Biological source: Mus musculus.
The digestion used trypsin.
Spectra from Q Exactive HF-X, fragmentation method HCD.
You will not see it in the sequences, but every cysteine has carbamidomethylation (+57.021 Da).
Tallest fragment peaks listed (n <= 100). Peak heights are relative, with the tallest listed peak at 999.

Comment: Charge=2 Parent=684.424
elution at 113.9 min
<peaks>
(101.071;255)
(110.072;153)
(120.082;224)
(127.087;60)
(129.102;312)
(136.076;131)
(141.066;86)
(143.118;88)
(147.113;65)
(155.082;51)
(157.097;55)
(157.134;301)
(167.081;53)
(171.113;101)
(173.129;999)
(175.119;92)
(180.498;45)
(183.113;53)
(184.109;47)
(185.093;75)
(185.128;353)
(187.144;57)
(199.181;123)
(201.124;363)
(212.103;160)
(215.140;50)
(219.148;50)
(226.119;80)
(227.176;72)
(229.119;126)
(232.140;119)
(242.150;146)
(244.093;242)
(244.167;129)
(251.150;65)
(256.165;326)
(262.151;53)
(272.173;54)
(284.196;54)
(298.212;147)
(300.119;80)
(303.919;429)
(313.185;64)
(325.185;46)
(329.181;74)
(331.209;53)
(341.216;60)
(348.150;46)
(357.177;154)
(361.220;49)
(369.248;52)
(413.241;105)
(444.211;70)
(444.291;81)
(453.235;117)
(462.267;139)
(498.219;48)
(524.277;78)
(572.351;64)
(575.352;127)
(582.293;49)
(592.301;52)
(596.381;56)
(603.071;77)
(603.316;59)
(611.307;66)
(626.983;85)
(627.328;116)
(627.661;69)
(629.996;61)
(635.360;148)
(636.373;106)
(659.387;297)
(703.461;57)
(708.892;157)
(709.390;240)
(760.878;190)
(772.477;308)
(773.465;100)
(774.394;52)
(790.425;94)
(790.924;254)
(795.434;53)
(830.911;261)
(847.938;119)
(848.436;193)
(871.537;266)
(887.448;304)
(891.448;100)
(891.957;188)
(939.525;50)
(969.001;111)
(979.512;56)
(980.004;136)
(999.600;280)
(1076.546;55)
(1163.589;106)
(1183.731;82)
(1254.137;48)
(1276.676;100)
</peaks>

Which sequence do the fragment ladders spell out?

Since the precursor at m/z 684.424 has charge 2+, its neutral mass is 1366.833 Da.

For the y series, read from the C-terminus and start from water plus a proton (19.018):
y1 175.119: +156.101 = R
y2 232.140: +57.021 = G
y3 331.209: +99.069 = V
y4 444.291: +113.082 = L/I
y5 572.351: +128.060 = Q
y6 659.387: +87.036 = S
y7 772.477: +113.090 = L/I
y8 871.537: +99.060 = V
y9 999.600: +128.063 = Q
y11 1183.731: +184.131 = a gap that could be A + L/I
Step from the final y ion to the whole peptide (MH+): 184.11 = a gap that could be A + L/I

b ladder (N-terminus first), start = proton (1.007):
b2 185.128: +184.121 = a gap that could be A + L/I
b3 256.165: +71.037 = A
b4 369.248: +113.083 = L/I
b6 596.381: +227.133 = a gap that could be A + R, or L/I + N, or Q + V

So far the sequence reads (184.121 Da)ALQVLSQLVGR, with masses in place of the unread parts. L = Leu or Ile.

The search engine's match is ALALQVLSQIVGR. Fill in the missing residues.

AL weighs 184.121, for the gap of 184.121.
The whole peptide comes to 1366.830 Da, against 1366.833 measured.

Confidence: 99%
Peak labels: [(101.07, "imm Q"), (157.13, "a2"), (175.12, "y1"), (185.13, "b2"), (232.14, "y2"), (256.17, "b3"), (298.21, "internal-LAL"), (313.19, "internal-ALQ"), (329.18, "internal-LSQ"), (331.21, "y3"), (341.22, "internal-LQV"), (369.25, "b4"), (444.29, "y4"), (572.35, "y5"), (596.38, "b6"), (659.39, "y6"), (772.48, "y7"), (871.54, "y8"), (999.60, "y9"), (1183.73, "y11")]